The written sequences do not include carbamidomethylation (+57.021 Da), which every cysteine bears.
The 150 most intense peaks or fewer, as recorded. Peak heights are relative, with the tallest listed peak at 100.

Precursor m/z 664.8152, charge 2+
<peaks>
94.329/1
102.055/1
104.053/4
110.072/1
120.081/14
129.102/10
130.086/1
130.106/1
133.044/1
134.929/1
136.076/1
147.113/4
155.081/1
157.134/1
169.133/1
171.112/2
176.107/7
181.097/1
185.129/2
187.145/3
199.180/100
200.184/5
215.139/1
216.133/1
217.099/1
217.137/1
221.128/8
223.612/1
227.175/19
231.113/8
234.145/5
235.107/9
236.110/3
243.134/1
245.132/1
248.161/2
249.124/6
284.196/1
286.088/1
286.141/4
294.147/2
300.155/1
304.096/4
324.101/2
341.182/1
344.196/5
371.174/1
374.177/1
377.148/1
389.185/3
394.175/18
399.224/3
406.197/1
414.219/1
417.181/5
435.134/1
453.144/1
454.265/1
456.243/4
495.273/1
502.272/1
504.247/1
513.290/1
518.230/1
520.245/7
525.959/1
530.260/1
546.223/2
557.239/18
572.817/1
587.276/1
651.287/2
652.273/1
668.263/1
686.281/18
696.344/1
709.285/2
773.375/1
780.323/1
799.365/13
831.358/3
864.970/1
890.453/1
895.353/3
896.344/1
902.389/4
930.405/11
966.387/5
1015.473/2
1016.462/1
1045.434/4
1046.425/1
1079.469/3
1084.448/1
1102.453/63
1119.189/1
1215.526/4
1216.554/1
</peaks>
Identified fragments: 147.113 y(1) +K | 234.145 y(2) +S | 394.175 y(3) +C | 557.239 y(4) +Y | 686.281 y(5) +E | 799.365 y(6) +I | 930.405 y(7) +M | 1045.434 y(8) +D | 1102.453 y(9) +G | 227.175 b(2) +LI | 284.196 b(3) +G | 399.224 b(4) +D | 530.260 b(5) +M | 129.102 y(1)-H2O | 130.086 y(1)-NH3 | 216.133 y(2)-H2O | 377.148 y(3)-NH3 | 1084.448 y(9)-H2O | 199.180 a(2) | 502.272 a(5) | 171.112 int. IG | 215.139 int. IE-CO | 217.137 int. MI-CO | 243.134 int. IE | 245.132 int. MI | 286.141 int. IGD | 304.096 int. GDM | 324.101 int. YC | 374.177 int. MIE | 406.197 int. IEY | 417.181 int. IGDM | 435.134 int. EYC-H2O | 453.144 int. EYC | 102.055 immonium E | 104.053 immonium M | 133.044 immonium C(cam) | 136.076 immonium Y | 130.106 y(1)-H2O isotope | 200.184 a(2) isotope
What it could be:
* LIGDMIEYCSK (prob. 0.99)
Chemical formula: C57H93N13O19S2
Calculated monoisotopic mass: 1327.6152 Da
Precursor error: +0.5 ppm
Intensity explained: 71%
Protein match: Methylmalonyl-CoA mutase, large subunit (mut, A0A060HUM7)
Protein positions: 196-206
Species: Nitrososphaera viennensis
Observed mass: 1327.616 Da
Order not shown by the fragments: none

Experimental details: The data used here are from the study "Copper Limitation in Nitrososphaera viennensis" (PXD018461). The sample material stems from Nitrososphaera viennensis EN76. Proteins were proteolysed with trypsin. For these measurements the instrument was Q Exactive Plus. Fragment peaks have been charge-reduced to 1+ wherever their charge could be determined.